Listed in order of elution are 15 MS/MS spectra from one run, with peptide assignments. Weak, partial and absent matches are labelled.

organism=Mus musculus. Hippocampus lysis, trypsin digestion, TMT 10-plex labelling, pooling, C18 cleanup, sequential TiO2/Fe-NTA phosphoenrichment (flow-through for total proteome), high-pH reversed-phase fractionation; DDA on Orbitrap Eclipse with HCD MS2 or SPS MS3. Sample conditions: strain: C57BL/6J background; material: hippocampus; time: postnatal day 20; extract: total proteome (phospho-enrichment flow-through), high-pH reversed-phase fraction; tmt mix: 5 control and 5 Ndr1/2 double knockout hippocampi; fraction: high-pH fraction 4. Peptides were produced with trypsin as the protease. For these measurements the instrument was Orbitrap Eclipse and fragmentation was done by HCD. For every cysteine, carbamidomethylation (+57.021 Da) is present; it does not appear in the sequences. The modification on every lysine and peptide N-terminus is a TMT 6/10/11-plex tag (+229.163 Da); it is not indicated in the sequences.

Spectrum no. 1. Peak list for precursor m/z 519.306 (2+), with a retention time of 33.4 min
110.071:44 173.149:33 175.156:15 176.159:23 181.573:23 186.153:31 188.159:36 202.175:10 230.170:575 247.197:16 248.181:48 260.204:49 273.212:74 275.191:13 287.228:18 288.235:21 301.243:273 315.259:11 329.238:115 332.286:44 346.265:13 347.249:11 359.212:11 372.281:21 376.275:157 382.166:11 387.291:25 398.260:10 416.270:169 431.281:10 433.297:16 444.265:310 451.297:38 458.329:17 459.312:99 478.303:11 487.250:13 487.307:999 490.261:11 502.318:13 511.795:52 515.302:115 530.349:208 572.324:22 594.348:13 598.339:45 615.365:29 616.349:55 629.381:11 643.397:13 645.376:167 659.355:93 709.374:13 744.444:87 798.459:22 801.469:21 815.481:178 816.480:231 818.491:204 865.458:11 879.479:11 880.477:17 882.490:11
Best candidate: not identified

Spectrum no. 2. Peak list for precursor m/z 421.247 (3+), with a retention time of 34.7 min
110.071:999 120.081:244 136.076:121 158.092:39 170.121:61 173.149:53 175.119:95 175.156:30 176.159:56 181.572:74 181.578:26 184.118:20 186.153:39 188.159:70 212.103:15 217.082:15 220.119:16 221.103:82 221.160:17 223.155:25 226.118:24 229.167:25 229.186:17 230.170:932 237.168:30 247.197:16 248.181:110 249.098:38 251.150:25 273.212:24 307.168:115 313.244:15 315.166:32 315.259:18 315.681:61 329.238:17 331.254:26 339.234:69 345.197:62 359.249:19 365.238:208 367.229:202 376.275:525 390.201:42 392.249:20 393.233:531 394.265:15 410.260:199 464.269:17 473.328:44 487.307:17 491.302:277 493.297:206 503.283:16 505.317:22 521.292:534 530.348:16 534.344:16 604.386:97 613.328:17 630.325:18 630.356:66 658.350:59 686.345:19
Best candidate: none found

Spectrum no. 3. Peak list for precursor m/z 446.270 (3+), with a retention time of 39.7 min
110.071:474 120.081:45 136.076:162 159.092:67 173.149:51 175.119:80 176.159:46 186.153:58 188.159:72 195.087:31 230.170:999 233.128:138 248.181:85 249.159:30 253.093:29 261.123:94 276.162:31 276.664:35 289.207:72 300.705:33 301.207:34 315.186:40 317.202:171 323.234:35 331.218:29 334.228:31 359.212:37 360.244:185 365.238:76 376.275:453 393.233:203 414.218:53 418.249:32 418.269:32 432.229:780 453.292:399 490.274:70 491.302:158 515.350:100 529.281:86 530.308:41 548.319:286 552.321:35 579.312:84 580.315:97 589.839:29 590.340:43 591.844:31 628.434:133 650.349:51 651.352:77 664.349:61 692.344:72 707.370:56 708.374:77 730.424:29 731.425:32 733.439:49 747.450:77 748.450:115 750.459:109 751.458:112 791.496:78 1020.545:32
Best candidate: SDPYLRK
Reliability: moderate
Matched peaks:
136.076  imm Y
230.170  tag ion
289.207  a1
317.202  b1
323.234  y3²⁺
376.275  y1
414.218  b2-H2O
432.229  b2
453.292  y5²⁺
515.350  y2-NH3
529.281  b3
530.308  internal PYLR
628.434  y3-NH3
664.349  a4
692.344  b4
791.496  y4-NH3

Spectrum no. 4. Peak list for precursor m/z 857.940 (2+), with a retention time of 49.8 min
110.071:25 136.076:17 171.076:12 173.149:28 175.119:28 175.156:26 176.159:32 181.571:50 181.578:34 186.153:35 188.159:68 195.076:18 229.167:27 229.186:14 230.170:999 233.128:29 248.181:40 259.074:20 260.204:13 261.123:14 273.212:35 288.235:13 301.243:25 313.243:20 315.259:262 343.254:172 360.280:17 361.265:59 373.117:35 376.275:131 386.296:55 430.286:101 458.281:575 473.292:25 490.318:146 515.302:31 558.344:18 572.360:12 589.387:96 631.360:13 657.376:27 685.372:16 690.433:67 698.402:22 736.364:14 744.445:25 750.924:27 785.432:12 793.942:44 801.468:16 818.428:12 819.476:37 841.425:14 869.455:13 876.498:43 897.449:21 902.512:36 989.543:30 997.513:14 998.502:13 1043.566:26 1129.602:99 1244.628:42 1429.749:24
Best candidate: none found

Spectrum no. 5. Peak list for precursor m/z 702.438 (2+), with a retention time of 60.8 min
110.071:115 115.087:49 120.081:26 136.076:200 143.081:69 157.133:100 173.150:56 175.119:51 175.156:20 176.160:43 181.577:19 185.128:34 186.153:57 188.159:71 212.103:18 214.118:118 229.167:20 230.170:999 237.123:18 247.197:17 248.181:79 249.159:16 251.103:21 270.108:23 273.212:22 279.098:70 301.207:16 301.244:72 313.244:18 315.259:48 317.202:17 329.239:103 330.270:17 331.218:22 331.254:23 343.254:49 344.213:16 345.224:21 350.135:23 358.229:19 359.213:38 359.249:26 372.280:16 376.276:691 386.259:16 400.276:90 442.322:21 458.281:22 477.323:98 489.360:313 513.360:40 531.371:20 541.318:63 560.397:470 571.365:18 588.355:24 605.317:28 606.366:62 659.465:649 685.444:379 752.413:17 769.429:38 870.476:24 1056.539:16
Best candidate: no peptide assigned

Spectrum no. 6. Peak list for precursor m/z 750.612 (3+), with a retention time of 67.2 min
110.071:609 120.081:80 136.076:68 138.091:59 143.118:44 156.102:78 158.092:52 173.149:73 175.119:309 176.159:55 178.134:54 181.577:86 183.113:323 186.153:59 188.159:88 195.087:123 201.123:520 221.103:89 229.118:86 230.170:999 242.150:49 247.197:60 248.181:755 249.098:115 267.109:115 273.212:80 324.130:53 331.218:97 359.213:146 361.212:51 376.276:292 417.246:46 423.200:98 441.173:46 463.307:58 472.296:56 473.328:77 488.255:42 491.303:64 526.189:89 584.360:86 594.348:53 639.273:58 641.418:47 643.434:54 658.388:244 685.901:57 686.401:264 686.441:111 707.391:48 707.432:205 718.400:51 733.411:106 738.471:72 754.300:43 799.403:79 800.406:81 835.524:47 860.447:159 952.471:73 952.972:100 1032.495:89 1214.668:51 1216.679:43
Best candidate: not identified

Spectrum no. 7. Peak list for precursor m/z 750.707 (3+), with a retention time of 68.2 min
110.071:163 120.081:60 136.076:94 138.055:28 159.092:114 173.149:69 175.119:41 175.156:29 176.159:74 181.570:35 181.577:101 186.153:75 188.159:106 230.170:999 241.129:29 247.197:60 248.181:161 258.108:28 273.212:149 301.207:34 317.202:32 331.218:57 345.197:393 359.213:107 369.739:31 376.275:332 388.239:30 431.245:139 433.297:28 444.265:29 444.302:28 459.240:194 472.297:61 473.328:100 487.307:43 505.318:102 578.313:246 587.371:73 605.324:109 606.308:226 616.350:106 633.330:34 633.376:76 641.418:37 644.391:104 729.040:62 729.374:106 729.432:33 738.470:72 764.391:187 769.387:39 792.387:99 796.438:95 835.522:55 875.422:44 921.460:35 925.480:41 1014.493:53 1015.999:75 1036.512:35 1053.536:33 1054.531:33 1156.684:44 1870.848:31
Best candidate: no confident match

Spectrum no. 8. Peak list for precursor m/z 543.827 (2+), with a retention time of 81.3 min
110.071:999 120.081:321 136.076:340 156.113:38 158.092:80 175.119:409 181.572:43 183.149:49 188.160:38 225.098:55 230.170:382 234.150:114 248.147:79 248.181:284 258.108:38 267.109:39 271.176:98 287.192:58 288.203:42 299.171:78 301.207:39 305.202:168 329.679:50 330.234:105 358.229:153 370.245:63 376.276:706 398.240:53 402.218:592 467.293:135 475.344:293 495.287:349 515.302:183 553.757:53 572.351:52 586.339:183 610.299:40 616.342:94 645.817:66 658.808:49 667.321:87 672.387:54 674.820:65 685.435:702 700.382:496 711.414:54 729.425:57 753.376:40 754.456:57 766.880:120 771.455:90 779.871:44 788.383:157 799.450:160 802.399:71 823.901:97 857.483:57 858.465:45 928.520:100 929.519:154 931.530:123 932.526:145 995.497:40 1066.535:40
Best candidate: unknown

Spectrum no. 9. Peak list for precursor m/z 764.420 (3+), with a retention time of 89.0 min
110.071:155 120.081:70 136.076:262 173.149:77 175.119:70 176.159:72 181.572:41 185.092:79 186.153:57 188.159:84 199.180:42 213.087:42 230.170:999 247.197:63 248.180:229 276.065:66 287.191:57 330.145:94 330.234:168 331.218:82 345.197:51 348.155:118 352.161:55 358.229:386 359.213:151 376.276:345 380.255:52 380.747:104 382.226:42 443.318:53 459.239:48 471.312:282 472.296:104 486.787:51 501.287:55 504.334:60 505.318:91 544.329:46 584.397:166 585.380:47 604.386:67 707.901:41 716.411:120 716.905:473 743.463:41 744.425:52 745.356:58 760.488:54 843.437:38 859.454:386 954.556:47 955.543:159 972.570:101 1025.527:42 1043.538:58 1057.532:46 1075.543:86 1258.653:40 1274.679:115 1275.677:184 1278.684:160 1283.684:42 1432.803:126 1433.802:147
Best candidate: unknown

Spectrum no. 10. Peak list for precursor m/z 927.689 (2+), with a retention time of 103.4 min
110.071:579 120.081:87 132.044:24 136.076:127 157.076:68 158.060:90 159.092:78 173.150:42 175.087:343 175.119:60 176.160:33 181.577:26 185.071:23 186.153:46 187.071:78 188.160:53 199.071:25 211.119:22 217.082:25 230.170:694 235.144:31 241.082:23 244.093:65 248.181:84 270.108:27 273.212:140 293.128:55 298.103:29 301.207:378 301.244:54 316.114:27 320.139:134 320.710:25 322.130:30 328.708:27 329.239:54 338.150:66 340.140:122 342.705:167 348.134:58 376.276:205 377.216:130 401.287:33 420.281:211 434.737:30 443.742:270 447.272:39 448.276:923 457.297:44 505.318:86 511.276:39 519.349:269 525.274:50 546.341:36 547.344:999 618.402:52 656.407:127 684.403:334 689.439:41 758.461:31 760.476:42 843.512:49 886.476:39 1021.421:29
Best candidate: none found
Some peaks fit a peptide that may have been co-isolated: AFVHWYVGEGM(ox)EEGEFSEAREDM(ox)AALEK/4 at m/z 927.69, with y1 376.276, b2 448.276, y2 505.318, b3 547.344, y3 618.402, b4 684.403, y4 689.439, y5 760.476

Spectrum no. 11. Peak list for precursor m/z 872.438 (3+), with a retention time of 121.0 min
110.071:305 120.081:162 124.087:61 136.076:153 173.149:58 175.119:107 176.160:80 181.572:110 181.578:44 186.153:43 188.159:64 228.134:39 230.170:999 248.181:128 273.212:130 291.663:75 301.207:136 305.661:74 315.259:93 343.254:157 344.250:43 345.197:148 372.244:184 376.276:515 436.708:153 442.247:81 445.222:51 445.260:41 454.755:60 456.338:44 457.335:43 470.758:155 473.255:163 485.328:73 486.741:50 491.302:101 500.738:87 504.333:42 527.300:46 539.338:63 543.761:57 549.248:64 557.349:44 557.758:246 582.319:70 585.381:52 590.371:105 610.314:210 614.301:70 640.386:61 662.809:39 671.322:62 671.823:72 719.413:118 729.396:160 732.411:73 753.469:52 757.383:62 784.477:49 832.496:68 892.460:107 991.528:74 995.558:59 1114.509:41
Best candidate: no peptide assigned

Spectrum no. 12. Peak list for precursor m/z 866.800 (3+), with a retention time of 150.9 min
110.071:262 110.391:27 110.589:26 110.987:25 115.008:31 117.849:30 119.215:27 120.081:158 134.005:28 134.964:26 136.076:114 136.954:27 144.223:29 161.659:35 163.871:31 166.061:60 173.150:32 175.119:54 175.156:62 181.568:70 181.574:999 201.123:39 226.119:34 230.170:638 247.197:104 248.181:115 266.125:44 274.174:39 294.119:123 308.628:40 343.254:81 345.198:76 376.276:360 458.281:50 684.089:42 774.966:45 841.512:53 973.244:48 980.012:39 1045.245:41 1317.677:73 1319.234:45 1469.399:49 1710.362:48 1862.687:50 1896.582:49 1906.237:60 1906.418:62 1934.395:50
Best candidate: no reliable match

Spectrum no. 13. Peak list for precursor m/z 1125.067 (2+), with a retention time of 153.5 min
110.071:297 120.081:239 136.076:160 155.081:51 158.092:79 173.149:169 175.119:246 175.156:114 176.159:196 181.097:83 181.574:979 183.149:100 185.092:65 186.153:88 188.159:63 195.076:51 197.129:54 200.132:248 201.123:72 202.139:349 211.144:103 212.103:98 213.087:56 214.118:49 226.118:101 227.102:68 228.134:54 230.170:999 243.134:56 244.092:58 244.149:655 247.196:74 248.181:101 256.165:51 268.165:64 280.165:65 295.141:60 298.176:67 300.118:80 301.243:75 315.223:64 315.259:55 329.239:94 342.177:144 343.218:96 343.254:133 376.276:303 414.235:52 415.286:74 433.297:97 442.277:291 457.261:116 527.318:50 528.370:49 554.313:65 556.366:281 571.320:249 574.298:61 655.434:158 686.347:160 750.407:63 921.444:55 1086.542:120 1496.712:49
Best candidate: unknown

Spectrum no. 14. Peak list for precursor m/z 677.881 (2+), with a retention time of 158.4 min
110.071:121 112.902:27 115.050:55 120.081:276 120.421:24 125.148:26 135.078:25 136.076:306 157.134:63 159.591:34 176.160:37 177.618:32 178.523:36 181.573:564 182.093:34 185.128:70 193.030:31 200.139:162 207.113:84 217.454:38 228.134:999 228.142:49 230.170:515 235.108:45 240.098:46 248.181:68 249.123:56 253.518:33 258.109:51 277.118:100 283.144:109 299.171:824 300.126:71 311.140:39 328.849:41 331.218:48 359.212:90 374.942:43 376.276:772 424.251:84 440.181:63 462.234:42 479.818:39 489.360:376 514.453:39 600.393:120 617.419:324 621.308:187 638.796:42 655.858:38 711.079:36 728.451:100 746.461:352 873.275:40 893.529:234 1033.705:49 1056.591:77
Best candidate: unassigned

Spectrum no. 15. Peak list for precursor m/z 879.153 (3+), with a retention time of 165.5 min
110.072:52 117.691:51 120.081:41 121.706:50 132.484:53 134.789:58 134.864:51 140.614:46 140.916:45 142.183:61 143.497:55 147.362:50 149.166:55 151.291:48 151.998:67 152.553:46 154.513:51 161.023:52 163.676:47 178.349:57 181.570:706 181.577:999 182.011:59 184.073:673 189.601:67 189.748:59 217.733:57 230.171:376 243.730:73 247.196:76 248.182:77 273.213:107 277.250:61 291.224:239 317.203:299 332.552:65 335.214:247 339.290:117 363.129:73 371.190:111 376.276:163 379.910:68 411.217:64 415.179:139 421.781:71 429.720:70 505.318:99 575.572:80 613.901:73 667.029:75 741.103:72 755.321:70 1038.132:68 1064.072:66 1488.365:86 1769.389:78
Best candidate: no reliable match